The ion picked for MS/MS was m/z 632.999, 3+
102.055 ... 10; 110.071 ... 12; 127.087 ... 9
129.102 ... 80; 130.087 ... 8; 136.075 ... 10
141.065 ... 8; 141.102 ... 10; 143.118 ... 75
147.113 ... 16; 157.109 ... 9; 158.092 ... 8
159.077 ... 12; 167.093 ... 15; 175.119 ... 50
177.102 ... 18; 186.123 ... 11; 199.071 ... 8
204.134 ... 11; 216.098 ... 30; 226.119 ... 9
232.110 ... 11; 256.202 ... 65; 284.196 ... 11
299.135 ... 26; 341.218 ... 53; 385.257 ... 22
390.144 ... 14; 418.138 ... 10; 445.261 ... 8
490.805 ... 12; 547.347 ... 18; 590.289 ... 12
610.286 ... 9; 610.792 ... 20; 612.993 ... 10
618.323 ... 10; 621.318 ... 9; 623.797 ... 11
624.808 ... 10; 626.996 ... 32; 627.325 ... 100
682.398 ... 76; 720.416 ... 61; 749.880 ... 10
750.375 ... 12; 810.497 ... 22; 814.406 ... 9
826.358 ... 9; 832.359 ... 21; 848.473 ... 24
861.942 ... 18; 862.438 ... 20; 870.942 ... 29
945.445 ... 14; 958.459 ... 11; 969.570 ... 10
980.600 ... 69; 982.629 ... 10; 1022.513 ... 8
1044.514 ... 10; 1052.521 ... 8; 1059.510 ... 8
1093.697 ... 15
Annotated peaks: y1 +R at 175.119, y4 +GGR at 445.261, y13^2 at 749.880, y14^2 +E at 814.406, y15^2 +L at 870.942, b7 at 832.359, b8 +I at 945.445, b9 +V at 1044.514, b15^2 at 861.942, y1-H2O at 157.109, y1-NH3 at 158.092, y15-NH3^2 at 862.438, b2-NH3^2 at 127.087, b11-NH3^2 at 621.318, prec-H2O^3 at 626.996, prec-NH3^3 at 627.325, immonium E at 102.055, immonium H at 110.071, y13^2+i at 750.375
Peptide: RLEGC[+57.0215]SEIVLTH[+57.0215]GGRR [70%]
Neutral mass: 1895.975 Da

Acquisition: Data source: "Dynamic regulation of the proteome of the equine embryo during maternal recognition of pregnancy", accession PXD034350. The sample under study is from Equus caballus. Embryo samples concentrated on 10K Amicon filters, short SDS-PAGE, in-gel reduction, alkylation, LysC and trypsin digestion; nano-LC on a 50 cm C18 EasySpray column coupled to a Q Exactive HF-X, data-dependent acquisition, MaxQuant analysis. Sample details: material: embryo (conceptus). Enzymatic digestion was performed using trypsin. Tandem mass spectra were obtained by HCD.